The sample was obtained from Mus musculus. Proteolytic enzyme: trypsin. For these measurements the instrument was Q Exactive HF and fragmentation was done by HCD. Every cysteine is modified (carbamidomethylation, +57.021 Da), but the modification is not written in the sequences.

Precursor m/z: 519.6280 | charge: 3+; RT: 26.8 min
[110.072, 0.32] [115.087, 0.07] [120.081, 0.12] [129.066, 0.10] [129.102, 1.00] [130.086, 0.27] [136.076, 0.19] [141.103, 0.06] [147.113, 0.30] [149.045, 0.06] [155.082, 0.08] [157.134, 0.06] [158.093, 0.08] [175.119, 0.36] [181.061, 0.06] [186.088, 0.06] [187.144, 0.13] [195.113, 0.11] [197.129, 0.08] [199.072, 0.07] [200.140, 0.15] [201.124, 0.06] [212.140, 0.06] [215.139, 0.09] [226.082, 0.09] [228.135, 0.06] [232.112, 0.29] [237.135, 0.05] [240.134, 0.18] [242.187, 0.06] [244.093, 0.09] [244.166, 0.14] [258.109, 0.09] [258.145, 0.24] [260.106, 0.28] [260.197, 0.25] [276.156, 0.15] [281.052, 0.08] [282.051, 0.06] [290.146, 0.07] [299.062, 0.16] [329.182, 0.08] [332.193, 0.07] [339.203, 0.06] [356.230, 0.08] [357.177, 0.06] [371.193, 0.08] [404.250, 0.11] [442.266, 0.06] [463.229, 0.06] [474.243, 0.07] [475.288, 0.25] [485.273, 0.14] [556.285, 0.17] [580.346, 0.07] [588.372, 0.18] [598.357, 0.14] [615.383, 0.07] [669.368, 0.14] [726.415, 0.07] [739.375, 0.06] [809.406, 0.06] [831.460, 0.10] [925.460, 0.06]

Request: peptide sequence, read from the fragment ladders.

The precursor ion (m/z 519.6280, charge 3+) has a neutral mass of 1555.862 Da.

y fragments, read from the C-terminus, starting with one water and one proton (19.018):
y1 147.113: +128.095 = K
y2 276.156: +129.043 = E
y3 404.250: +128.094 = K
y4 475.288: +71.038 = A
y5 588.372: +113.084 = L/I
y7 831.460: +243.088 = a gap, perhaps D + Q, or E + N, or G + W
From the final y ion to the full peptide (MH+): 725.41 = an unassigned stretch

Starting from a proton (1.007), the b series reads from the N-terminus:
b? 356.230: +355.223 = an unassigned stretch
b? 485.273: +129.043 = E
b? 598.357: +113.084 = L/I
b? 726.415: +128.058 = Q

That gives <gap 355.223>ELQ<gap 243.088>LAKEK; these steps do not settle the rest. Read L as L or I.

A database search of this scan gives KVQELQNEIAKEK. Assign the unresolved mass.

355.223 = KVQ (calculated 355.222)
243.088 = NE (calculated 243.086)
Whole peptide: calculated 1555.857 Da, measured 1555.862.

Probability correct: 99%
Fragment matches:
147.113,y1
276.156,y2
404.250,y3
475.288,y4
588.372,y5
831.460,y7
356.230,b3
485.273,b4
598.357,b5
726.415,b6
129.102,y1-H2O
130.086,y1-NH3
258.145,y2-H2O
339.203,b3-NH3
580.346,b5-H2O
329.182,int. AKE
357.177,int. VQE
371.193,int. QEL
442.266,int. EIAK